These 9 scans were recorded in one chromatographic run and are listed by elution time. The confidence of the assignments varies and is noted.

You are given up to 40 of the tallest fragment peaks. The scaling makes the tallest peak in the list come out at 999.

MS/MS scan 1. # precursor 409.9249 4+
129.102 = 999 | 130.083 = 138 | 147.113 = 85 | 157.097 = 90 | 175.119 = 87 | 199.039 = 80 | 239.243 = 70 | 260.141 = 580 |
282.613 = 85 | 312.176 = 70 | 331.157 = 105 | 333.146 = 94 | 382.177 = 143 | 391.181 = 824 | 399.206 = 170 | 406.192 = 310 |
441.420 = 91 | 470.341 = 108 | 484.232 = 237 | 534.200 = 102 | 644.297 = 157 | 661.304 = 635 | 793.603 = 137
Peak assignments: 147.113 = y1; 406.192 = y4; 644.297 = y6; 391.181 = y7 2+; 484.232 = y9 2+; 260.141 = b2; 129.102 = y1-H2O; 382.177 = y7-H2O 2+
Sequences that fit:
  KMS[Phospho]QDSVHHTSGDK | 0.85

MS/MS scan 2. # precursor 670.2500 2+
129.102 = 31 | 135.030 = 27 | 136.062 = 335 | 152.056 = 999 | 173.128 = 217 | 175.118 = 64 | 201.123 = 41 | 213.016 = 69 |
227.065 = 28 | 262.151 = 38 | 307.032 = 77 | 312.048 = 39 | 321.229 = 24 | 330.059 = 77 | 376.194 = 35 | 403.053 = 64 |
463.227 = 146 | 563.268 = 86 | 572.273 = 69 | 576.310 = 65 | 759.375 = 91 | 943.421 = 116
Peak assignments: 175.118 = y1; 262.151 = y2; 376.194 = y3; 463.227 = y4; 576.310 = y5; 201.123 = b2; 759.375 = y7-H3PO4; 173.128 = a2
Sequences that fit:
  TVS[Phospho]DNS[Phospho]LSNSR | 0.90
  T[Phospho]VSDNS[Phospho]LSNSR | 0.05

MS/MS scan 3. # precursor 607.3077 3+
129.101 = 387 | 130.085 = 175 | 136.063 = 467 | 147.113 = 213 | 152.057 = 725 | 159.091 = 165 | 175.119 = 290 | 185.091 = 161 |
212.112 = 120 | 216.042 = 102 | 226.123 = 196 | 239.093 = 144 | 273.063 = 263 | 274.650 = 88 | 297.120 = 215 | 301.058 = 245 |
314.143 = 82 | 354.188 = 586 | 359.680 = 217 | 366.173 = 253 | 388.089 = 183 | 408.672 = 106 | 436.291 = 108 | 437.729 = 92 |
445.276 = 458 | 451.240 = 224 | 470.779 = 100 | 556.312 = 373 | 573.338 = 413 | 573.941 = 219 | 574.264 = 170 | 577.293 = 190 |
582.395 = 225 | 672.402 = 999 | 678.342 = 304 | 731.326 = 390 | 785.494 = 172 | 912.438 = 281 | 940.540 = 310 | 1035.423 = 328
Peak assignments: 147.113 = y1; 445.276 = y4; 573.338 = y5; 672.402 = y6; 1035.423 = b10; 129.101 = y1-H2O; 130.085 = y1-NH3; 556.312 = y5-NH3; 354.188 = b4-H3PO4; 451.240 = b5-H3PO4; 226.123 = b5-H3PO4 2+; 274.650 = b6-H3PO4 2+; 408.672 = b8-H2O 2+; 314.143 = internal-QGQ
Sequences that fit:
  ARGS[Phospho]PPTSSNIVQGQIK | 0.98

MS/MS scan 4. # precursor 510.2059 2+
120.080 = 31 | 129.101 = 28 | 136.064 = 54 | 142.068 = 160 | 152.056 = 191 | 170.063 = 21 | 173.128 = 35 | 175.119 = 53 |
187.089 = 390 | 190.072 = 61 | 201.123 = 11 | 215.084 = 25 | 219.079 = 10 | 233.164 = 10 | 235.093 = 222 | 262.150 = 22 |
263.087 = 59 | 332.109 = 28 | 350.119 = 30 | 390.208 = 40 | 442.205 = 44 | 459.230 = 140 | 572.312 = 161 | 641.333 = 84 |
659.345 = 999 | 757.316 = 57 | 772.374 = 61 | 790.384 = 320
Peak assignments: 175.119 = y1; 262.150 = y2; 390.208 = y3; 757.316 = y6; 263.087 = b2; 350.119 = b3; 459.230 = y4-H3PO4; 572.312 = y5-H3PO4; 659.345 = y6-H3PO4; 790.384 = y7-H3PO4; 332.109 = b3-H2O; 235.093 = a2; 173.128 = internal-SL-CO; 201.123 = internal-SL; 219.079 = internal-MS
Sequences that fit:
  MMSLS[Phospho]QSR | 0.99

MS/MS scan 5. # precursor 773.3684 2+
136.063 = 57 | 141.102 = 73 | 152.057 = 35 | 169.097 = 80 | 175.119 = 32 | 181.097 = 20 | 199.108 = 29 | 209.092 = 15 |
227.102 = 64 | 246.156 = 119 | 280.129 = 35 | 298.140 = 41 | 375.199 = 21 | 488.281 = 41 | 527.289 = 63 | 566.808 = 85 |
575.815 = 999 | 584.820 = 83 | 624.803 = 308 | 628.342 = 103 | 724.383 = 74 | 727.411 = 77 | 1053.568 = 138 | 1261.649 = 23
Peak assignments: 175.119 = y1; 246.156 = y2; 375.199 = y3; 488.281 = y4; 624.803 = y11 2+; 169.097 = b2; 298.140 = b3; 628.342 = y6-H3PO4; 727.411 = y7-H3PO4; 1053.568 = y10-H3PO4; 527.289 = y10-H3PO4 2+; 575.815 = y11-H3PO4 2+; 280.129 = b3-H2O; 141.102 = a2; 724.383 = precursor-H3PO4 2+; 181.097 = internal-PT-H2O; 199.108 = internal-PT; 209.092 = internal-PE-H2O; 227.102 = internal-PE
Sequences that fit:
  APEPPTQVGT[Phospho]LEAR | 0.98

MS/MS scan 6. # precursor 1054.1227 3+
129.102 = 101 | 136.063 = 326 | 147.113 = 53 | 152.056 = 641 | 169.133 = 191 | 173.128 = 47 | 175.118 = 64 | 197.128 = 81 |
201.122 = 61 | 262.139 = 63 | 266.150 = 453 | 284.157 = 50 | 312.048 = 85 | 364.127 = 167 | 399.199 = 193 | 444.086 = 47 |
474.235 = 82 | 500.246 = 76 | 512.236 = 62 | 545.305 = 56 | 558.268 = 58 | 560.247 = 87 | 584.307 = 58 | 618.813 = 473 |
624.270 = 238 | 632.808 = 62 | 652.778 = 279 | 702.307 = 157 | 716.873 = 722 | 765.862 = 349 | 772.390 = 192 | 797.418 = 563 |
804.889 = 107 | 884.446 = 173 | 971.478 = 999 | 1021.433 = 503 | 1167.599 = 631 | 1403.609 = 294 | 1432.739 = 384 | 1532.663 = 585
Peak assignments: 147.113 = y1; 262.139 = y2; 399.199 = y3; 500.246 = y4; 797.418 = y7; 884.446 = y8; 971.478 = y9; 1167.599 = y11; 584.307 = y11 2+; 765.862 = y14 2+; 201.122 = b2; 558.268 = b5; 129.102 = y1-H2O; 618.813 = y12-H3PO4 2+; 1432.739 = y14-H3PO4; 716.873 = y14-H3PO4 2+; 1021.433 = b10-H3PO4; 624.270 = b12-H3PO4 2+; 652.778 = b13-H3PO4 2+; 1403.609 = b14-H3PO4; 1532.663 = b15-H3PO4; 173.128 = a2; 169.133 = internal-PV-CO; 197.128 = internal-PV; 364.127 = internal-PVS[Phospho]; 512.236 = internal-PEGVE; 560.247 = internal-PVS[Phospho]PV
Sequences that fit:
  SLGYHGSSYS[Phospho]PEGVEPVS[Phospho]PVSSPSLTHDK | 0.65
  SLGYHGS[Phospho]SYSPEGVEPVS[Phospho]PVSSPSLTHDK | 0.15
  SLGYHGSS[Phospho]YSPEGVEPVS[Phospho]PVSSPSLTHDK | 0.15

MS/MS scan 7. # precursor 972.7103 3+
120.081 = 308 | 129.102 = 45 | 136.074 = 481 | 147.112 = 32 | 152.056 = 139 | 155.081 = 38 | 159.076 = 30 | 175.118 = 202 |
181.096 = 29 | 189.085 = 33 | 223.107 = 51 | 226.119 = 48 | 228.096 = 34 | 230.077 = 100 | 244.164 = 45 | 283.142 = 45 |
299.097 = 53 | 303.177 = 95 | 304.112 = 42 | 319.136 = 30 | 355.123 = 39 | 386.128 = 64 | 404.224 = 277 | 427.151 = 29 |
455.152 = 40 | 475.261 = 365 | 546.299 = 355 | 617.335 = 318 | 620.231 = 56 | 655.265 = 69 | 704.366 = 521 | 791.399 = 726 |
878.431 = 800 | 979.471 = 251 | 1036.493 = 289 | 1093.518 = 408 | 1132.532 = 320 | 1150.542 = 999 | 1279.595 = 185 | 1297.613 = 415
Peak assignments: 175.118 = y1; 303.177 = y2; 404.224 = y3; 475.261 = y4; 546.299 = y5; 617.335 = y6; 704.366 = y7; 791.399 = y8; 878.431 = y9; 979.471 = y10; 1036.493 = y11; 1093.518 = y12; 1150.542 = y13; 1297.613 = y14; 230.077 = b2; 1132.532 = y13-H2O; 1279.595 = y14-H2O; 299.097 = b3-H3PO4; 386.128 = b4-H3PO4; 159.076 = internal-SA; 189.085 = internal-ST; 304.112 = internal-STD; 455.152 = internal-SS[Phospho]SL; 120.081 = imm. F; 136.074 = imm. Y
Sequences that fit:
  NDS[Phospho]SS[Phospho]SLGSASTDSYFGGGTSSSAAATQR | 0.10
  NDS[Phospho]SSS[Phospho]LGSASTDSYFGGGTSSSAAATQR | 0.10
  NDSS[Phospho]SS[Phospho]LGSASTDSYFGGGTSSSAAATQR | 0.05
  NDSSS[Phospho]S[Phospho]LGSASTDSYFGGGTSSSAAATQR | 0.05

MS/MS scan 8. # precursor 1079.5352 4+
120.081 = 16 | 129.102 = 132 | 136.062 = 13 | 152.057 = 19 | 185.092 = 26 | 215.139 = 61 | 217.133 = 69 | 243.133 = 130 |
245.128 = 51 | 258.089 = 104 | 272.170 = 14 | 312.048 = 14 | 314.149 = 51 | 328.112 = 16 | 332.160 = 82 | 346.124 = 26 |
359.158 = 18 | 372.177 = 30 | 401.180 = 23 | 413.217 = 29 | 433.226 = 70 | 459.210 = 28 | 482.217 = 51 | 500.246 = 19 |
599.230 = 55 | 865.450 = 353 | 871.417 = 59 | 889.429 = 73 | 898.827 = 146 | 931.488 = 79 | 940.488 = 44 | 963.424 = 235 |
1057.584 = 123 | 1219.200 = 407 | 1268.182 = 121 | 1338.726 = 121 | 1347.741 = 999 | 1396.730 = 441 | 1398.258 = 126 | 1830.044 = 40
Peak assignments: 963.424 = y8; 482.217 = y8 2+; 1268.182 = y23 2+; 1396.730 = y25 2+; 931.488 = y25 3+; 243.133 = b2; 372.177 = b3; 459.210 = b4; 889.429 = b8; 129.102 = y1-H2O; 865.450 = y8-H3PO4; 433.226 = y8-H3PO4 2+; 1057.584 = y20-H3PO4 2+; 1219.200 = y23-H3PO4 2+; 1347.741 = y25-H3PO4 2+; 1398.258 = y26-H3PO4 2+; 871.417 = b8-H2O; 215.139 = a2; 185.092 = internal-SP; 217.133 = internal-PF-CO; 245.128 = internal-PF; 258.089 = internal-PC[Carbamidomethyl]; 314.149 = internal-SPF-H2O; 328.112 = internal-EES-H2O; 332.160 = internal-SPF; 346.124 = internal-EES; 120.081 = imm. F
Sequences that fit:
  IEESPFSVEESSTTPC[Carbamidomethyl]PLLTGGRPLPTLEVKPPDRPS[Phospho]SK | 0.30
  IEESPFSVEESSTTPC[Carbamidomethyl]PLLTGGRPLPTLEVKPPDRPSS[Phospho]K | 0.30

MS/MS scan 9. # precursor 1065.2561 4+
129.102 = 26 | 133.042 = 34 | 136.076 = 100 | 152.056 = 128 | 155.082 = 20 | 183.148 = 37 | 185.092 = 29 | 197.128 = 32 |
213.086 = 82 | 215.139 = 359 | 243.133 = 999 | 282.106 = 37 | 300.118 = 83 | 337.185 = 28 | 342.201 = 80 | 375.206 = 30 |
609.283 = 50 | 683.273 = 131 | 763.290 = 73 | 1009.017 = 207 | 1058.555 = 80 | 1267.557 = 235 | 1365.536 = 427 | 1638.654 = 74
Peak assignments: 375.206 = y3; 1365.536 = y11; 683.273 = y11 2+; 763.290 = y12 2+; 1638.654 = y13; 243.133 = b2; 342.201 = b3; 1058.555 = b20 2+; 129.102 = y1-H2O; 1267.557 = y11-H3PO4; 215.139 = a2; 155.082 = internal-GP; 185.092 = internal-PD-CO; 197.128 = internal-VP; 213.086 = internal-PD; 282.106 = internal-PDS-H2O; 300.118 = internal-PDS; 133.042 = imm. C(cam); 136.076 = imm. Y
Sequences that fit:
  LEVPDSIESLQIHLASTQGPIEVYLC[Carbamidomethyl]PEETETHS[Phospho]PMK | 0.45
  LEVPDSIESLQIHLASTQGPIEVYLC[Carbamidomethyl]PEETET[Phospho]HSPMK | 0.05
  LEVPDSIESLQIHLASTQGPIEVYLC[Carbamidomethyl]PEET[Phospho]ETHSPMK | 0.05

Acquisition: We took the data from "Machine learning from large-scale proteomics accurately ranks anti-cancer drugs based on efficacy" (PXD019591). Taxon: Homo sapiens. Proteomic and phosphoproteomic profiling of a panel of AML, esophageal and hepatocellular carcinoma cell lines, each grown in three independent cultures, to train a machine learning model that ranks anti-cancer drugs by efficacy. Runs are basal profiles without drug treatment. Sample details: material: cancer cell line. The peptides result from digestion with trypsin. Instrument: Q Exactive Plus.